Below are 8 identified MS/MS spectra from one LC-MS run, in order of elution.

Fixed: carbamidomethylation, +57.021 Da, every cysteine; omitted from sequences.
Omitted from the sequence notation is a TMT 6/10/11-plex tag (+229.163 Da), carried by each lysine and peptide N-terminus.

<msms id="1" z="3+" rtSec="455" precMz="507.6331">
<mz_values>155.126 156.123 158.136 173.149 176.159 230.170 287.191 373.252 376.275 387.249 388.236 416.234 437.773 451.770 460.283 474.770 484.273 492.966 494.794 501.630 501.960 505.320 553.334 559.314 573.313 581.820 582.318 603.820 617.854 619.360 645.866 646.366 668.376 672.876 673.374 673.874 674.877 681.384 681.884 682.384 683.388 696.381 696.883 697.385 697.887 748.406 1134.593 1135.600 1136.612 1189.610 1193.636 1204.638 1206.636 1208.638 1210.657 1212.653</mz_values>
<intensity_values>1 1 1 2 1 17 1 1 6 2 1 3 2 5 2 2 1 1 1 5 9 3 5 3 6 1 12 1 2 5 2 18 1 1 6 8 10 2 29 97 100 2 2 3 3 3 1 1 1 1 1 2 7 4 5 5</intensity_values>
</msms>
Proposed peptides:
1. GEKENEK, probability 0.90
Formula: C57[13C]12H116N13[15N]3O21 | Monoisotopic mass: 1519.8815 Da | Stretches of unproven order: none
Assigned peaks: y_1 376.28, y_2 505.32, y_3 619.36, y_4 748.41, y_5^2 553.33, y_6^2 617.85, b_1 287.19, b_2 416.23, b_3^2 387.25, b_4^2 451.77, b_6^2 573.31, a_2 388.24, prec-H2O^3 501.63, prec-NH3^3 501.96, whole tag 230.17

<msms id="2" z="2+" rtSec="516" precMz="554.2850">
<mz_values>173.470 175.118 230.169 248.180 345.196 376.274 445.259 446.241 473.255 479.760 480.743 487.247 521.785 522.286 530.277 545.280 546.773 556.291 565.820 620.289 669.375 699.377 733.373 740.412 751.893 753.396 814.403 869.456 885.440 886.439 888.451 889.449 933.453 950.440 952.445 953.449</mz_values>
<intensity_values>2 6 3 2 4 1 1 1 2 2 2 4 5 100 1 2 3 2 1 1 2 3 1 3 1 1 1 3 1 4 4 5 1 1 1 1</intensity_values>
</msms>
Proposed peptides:
1. DQM[+15.9949]LAER, probability 0.90
Formula: C42[13C]4H79N12[15N]O16S | Monoisotopic mass: 1106.5593 Da | Stretches of unproven order: A5-E6
Assigned peaks: y_1 175.12, b_1 345.20, b_2 473.26, b_3 620.29, b_4 733.37, b_6 933.45, y_6-CH4SO 699.38, b_3-CH4SO 556.29, b_4-CH4SO 669.38, b_5-CH4SO 740.41, b_6-CH4SO 869.46, a_2 445.26, prec-CH4SO^2 522.29, prec-H2O^2 545.28, whole tag 230.17

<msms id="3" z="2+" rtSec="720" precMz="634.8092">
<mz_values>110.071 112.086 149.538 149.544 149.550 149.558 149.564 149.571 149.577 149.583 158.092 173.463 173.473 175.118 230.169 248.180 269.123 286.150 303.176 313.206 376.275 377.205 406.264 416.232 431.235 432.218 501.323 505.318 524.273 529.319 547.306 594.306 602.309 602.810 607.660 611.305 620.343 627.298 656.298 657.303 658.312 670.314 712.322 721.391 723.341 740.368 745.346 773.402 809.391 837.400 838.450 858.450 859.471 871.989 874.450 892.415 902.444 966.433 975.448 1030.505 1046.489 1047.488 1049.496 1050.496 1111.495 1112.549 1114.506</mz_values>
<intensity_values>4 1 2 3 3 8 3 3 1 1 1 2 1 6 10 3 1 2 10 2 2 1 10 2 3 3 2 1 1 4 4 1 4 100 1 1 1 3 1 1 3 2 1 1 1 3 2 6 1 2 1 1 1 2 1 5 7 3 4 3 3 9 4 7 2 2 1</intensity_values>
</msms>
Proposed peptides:
1. M[+15.9949]FSPEEQR, probability 0.90
Formula: C51[13C]4H86N13[15N]O18S | Monoisotopic mass: 1267.6070 Da | Stretches of unproven order: P4-E5
Assigned peaks: y_1 175.12, y_2 303.18, y_3 432.22, y_5 658.31, y_6 745.35, y_7 892.42, b_1 377.21, b_2 524.27, b_3 611.31, b_5 837.40, b_6 966.43, y_1-NH3 158.09, y_2-NH3 286.15, b_3-CH4SO 547.31, b_5-CH4SO 773.40, b_6-CH4SO 902.44, b_7-CH4SO 1030.51, prec-CH4SO^2 602.81, imm. R-NH3 112.09, whole tag 230.17

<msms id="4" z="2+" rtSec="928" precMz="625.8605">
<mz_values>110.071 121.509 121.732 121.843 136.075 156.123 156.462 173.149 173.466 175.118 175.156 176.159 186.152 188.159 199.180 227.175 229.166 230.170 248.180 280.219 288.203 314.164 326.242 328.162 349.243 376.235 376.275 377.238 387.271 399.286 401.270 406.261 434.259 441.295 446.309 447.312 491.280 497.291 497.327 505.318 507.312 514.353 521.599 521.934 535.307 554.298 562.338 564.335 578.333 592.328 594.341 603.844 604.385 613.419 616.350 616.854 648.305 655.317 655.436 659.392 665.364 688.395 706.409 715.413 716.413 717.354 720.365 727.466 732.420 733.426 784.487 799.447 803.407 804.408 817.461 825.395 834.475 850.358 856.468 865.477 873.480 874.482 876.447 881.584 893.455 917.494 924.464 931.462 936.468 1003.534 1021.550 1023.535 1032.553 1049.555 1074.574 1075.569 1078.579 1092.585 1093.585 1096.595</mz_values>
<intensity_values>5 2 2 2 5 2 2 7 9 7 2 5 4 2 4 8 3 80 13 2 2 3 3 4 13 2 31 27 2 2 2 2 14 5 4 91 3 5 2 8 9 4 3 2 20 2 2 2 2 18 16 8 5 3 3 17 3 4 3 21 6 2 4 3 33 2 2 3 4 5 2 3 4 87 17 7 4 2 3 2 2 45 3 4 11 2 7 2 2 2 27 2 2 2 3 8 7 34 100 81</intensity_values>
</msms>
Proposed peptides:
1. FGTGPDAK, probability 0.99
Formula: C51[13C]8H93N11[15N]2O16 | Monoisotopic mass: 1249.7072 Da | Stretches of unproven order: none
Assigned peaks: y_1 376.28, y_2 447.31, y_3 562.34, y_4 659.39, y_5 716.41, y_6 817.46, y_7 874.48, b_1 377.24, b_2 434.26, b_3 535.31, b_4 592.33, b_6 804.41, y_6-H2O 799.45, y_7-H2O 856.47, a_1 349.24, a_2 406.26, a_3 507.31, a_4 564.34, prec-H2O^2 616.85, whole tag 230.17

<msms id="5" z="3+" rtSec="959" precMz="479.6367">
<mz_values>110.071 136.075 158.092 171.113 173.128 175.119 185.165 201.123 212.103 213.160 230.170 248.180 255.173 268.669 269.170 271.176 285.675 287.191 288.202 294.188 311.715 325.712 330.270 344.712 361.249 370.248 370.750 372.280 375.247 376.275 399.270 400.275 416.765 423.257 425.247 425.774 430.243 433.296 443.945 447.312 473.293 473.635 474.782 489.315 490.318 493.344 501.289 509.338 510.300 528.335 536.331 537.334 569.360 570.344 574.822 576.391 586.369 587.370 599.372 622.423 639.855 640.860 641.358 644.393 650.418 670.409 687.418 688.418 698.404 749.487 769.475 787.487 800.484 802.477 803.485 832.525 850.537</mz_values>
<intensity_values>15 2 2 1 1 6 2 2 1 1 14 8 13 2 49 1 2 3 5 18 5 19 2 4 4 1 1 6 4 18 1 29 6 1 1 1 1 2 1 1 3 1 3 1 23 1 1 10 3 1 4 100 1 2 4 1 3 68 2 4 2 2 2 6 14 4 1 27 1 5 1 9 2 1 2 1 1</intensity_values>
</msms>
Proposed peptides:
1. GIHIVTPNK, probability 0.99
Formula: C60[13C]8H115N15[15N]2O16 | Monoisotopic mass: 1435.8917 Da | Stretches of unproven order: none
Assigned peaks: y_1 376.28, y_2 490.32, y_3 587.37, y_3^2 294.19, y_4 688.42, y_4^2 344.71, y_5 787.49, b_1 287.19, b_2 400.28, b_3 537.33, b_3^2 269.17, b_4 650.42, b_4^2 325.71, b_5 749.49, b_5^2 375.25, b_6 850.54, b_6^2 425.77, y_2-NH3 473.29, y_3-H2O 569.36, y_3-NH3 570.34, y_3-NH3^2 285.68, y_4-H2O 670.41, y_5-H2O 769.48, b_6-H2O 832.53, b_6-H2O^2 416.77, a_2 372.28, a_3 509.34, a_4 622.42, prec-H2O^3 473.64, internal VT-CO 173.13, internal IV-CO 185.17, internal VT 201.12, internal PN 212.10, internal IV 213.16, imm. H 110.07, whole tag 230.17

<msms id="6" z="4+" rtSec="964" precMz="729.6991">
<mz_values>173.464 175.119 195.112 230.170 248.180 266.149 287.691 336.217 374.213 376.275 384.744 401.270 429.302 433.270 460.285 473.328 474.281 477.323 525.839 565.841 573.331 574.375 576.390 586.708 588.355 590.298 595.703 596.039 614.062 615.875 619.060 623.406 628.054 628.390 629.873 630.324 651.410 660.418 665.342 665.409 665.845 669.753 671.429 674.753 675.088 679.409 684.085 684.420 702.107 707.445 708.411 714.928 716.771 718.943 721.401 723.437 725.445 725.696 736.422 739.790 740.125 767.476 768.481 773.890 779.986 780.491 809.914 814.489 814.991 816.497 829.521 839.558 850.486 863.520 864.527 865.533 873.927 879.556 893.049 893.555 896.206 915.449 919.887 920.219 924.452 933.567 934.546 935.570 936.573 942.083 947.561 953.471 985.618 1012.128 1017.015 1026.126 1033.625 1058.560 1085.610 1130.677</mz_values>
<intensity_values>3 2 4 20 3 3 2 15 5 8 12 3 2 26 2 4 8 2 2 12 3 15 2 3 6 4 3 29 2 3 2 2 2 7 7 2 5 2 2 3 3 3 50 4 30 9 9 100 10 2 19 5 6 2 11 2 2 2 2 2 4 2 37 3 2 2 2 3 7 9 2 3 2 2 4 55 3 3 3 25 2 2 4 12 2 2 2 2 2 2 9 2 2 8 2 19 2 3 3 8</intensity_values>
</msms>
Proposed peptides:
1. GSSEKPTLVAKPPAPPPPTK, probability 0.99
Formula: C123[13C]16H231N27[15N]4O35 | Monoisotopic mass: 2914.7667 Da | Stretches of unproven order: G1-E4, P6-T7
Assigned peaks: y_1 376.28, y_2 477.32, y_3 574.38, y_3^2 287.69, y_4 671.43, y_4^2 336.22, y_5 768.48, y_5^2 384.74, y_6 865.53, y_6^2 433.27, y_7 936.57, y_8 1033.63, y_9 1130.68, y_9^2 565.84, y_11^2 779.99, y_12^2 829.52, b_4 590.30, b_5 947.56, b_5^2 474.28, b_7^2 573.33, b_8^2 629.87, b_9^2 679.41, b_10^2 714.93, b_11^2 893.56, b_11^3 596.04, b_12^2 942.08, b_12^3 628.39, b_14^2 1026.13, b_14^3 684.42, b_15^3 716.77, b_12-NH3^2 933.57, prec-NH3^4 725.45, internal PP 195.11, internal PPA 266.15, internal AK 429.30, internal AKPP 623.41, internal PTLVAK 839.56, whole tag 230.17, prec-NH3^4 isotope 725.70, y_11^2 isotope 780.49

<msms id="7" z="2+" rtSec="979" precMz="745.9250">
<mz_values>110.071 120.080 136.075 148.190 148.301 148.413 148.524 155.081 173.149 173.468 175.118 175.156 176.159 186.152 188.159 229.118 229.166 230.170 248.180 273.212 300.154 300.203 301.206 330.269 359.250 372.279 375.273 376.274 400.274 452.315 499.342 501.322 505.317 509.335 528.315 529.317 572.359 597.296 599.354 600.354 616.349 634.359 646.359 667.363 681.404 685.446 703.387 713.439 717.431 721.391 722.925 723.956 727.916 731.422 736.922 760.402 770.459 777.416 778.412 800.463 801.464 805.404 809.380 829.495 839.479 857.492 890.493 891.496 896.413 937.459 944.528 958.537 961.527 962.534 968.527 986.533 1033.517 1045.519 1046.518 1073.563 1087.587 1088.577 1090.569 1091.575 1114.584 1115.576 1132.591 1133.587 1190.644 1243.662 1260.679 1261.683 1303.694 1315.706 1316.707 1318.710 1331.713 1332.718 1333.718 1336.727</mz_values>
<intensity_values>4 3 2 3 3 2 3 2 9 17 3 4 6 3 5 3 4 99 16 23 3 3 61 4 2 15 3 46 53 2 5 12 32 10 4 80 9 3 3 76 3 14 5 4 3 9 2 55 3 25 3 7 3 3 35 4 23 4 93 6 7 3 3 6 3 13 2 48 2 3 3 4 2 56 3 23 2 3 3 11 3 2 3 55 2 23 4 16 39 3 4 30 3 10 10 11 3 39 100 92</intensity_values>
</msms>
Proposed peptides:
1. AVEALGSEEK, probability 0.99
Formula: C59[13C]8H113N13[15N]2O22 | Monoisotopic mass: 1489.8394 Da | Stretches of unproven order: none
Assigned peaks: y_1 376.27, y_2 505.32, y_3 634.36, y_4 721.39, y_5 778.41, y_6 891.50, y_7 962.53, y_8 1091.58, y_9 1190.64, b_1 301.21, b_2 400.27, b_3 529.32, b_4 600.35, b_5 713.44, b_6 770.46, b_7 857.49, b_8 986.53, b_9 1115.58, y_1-NH3 359.25, y_3-H2O 616.35, y_4-H2O 703.39, y_5-H2O 760.40, y_7-H2O 944.53, y_8-H2O 1073.56, b_7-H2O 839.48, b_8-H2O 968.53, a_1 273.21, a_2 372.28, a_3 501.32, a_4 572.36, a_5 685.45, a_7 829.50, a_8 958.54, a_9 1087.59, prec-H2O^2 736.92, internal VE 229.12, internal VEA 300.15, whole tag 230.17

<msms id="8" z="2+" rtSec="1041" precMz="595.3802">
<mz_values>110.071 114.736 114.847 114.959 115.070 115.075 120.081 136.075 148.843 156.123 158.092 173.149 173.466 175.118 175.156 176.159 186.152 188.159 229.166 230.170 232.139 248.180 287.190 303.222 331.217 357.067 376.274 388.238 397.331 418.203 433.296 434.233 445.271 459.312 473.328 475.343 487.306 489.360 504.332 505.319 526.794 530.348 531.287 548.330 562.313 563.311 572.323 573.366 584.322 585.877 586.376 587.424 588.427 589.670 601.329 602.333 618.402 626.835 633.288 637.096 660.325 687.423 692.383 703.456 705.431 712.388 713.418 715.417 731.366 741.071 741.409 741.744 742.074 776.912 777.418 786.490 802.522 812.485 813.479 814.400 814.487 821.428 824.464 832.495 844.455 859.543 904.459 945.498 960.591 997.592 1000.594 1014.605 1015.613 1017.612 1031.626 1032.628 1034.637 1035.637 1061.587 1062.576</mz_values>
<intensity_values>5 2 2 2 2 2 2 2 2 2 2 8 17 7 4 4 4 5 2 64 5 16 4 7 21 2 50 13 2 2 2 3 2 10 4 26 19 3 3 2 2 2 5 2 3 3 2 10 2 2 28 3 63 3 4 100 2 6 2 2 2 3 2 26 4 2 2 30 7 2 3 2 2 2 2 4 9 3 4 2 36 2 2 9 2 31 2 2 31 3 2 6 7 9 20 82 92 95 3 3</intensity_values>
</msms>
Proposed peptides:
1. TGVDIVK, probability 0.99
Formula: C48[13C]8H98N10[15N]2O15 | Monoisotopic mass: 1188.7484 Da | Stretches of unproven order: none
Assigned peaks: y_1 376.27, y_2 475.34, y_3 588.43, y_4 703.46, y_5 802.52, y_6 859.54, b_1 331.22, b_2 388.24, b_3 487.31, b_4 602.33, b_5 715.42, b_6 814.49, b_4-H2O 584.32, a_1 303.22, a_3 459.31, a_5 687.42, a_6 786.49, prec-H2O^2 586.38, whole tag 230.17

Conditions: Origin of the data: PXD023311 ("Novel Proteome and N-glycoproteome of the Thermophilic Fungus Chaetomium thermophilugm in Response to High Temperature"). The analysed material came from Thermochaetoides thermophila. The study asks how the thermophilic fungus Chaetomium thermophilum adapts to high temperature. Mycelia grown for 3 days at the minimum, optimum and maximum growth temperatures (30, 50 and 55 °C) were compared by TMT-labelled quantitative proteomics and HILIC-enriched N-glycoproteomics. Sample details: strain: CGMCC 3.17990; material: mycelium; medium: CCM medium; time: 3 days growth; temperature: 30, 50 and 55 °C mixed in one TMT set; fraction: 5. The protease used was trypsin. Instrument and fragmentation method: Q Exactive Plus, HCD.